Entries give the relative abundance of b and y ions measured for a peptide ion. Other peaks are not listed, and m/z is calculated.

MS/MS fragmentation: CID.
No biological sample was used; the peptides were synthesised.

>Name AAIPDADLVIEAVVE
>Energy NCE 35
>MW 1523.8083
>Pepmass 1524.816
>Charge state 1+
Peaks
m/z=468.245, I=1 <b5>
m/z=539.282, I=1 <b6>
m/z=546.277, I=1 <y5>
m/z=654.309, I=3 <b7>
m/z=659.361, I=1 <y6>
m/z=758.429, I=1 <y7>
m/z=767.393, I=7 <b8>
m/z=866.462, I=17 <b9>
m/z=871.513, I=1 <y8>
m/z=979.546, I=11 <b10>
m/z=986.540, I=1 <y9>
m/z=1057.578, I=1 <y10>
m/z=1108.589, I=14 <b11>
m/z=1172.604, I=1 <y11>
m/z=1179.626, I=33 <b12>
m/z=1269.657, I=7 <y12>
m/z=1278.694, I=87 <b13>
m/z=1377.762, I=100 <b14>
m/z=1382.741, I=3 <y13>
m/z=1453.778, I=3 <y14>
//

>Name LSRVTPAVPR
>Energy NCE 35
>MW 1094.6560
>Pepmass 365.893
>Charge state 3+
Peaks
m/z=136.589, I=1 <y2(2+)>
m/z=175.119, I=2 <y1>
m/z=179.116, I=1 <b3(2+)>
m/z=186.124, I=1 <y3(2+)>
m/z=201.123, I=2 <b2>
m/z=228.650, I=1 <b4(2+)>
m/z=270.169, I=100 <y5(2+)>
m/z=272.172, I=27 <y2>
m/z=279.174, I=28 <b5(2+)>
m/z=320.692, I=3 <y6(2+)>
m/z=327.700, I=10 <b6(2+)>
m/z=357.224, I=10 <b3>
m/z=370.227, I=1 <y7(2+)>
m/z=371.240, I=9 <y3>
m/z=412.753, I=26 <b8(2+)>
m/z=442.277, I=12 <y4>
m/z=448.277, I=3 <y8(2+)>
m/z=456.293, I=6 <b4>
m/z=461.279, I=1 <b9(2+)>
m/z=491.793, I=8 <y9(2+)>
m/z=539.330, I=31 <y5>
m/z=557.341, I=33 <b5>
m/z=640.378, I=1 <y6>
m/z=654.393, I=1 <b6>
m/z=725.430, I=4 <b7>
m/z=739.446, I=1 <y7>
m/z=824.499, I=1 <b8>
//

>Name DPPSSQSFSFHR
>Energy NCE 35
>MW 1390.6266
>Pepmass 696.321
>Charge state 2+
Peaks
m/z=213.087, I=1 <b2>
m/z=310.140, I=1 <b3>
m/z=312.178, I=1 <y2>
m/z=397.172, I=1 <b4>
m/z=459.246, I=1 <y3>
m/z=484.204, I=1 <b5>
m/z=498.238, I=1 <y8(2+)>
m/z=541.754, I=1 <y9(2+)>
m/z=546.278, I=1 <y4>
m/z=590.281, I=5 <y10(2+)>
m/z=609.265, I=1 <b11(2+)>
m/z=612.262, I=1 <b6>
m/z=638.807, I=100 <y11(2+)>
m/z=699.294, I=1 <b7>
m/z=780.379, I=1 <y6>
m/z=846.363, I=1 <b8>
m/z=908.437, I=1 <y7>
m/z=933.395, I=1 <b9>
m/z=995.469, I=1 <y8>
m/z=1080.463, I=1 <b10>
m/z=1082.501, I=1 <y9>
m/z=1179.554, I=1 <y10>
m/z=1217.522, I=1 <b11>
//

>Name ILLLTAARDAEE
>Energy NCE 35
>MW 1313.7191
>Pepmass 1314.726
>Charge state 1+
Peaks
m/z=453.344, I=1 <b4>
m/z=554.391, I=1 <b5>
m/z=619.268, I=3 <y5>
m/z=625.428, I=3 <b6>
m/z=690.305, I=4 <y6>
m/z=696.465, I=2 <b7>
m/z=761.342, I=4 <y7>
m/z=852.567, I=18 <b8>
m/z=862.390, I=5 <y8>
m/z=967.594, I=58 <b9>
m/z=975.474, I=5 <y9>
m/z=1038.631, I=13 <b10>
m/z=1088.558, I=6 <y10>
m/z=1167.673, I=100 <b11>
m/z=1201.642, I=2 <y11>
//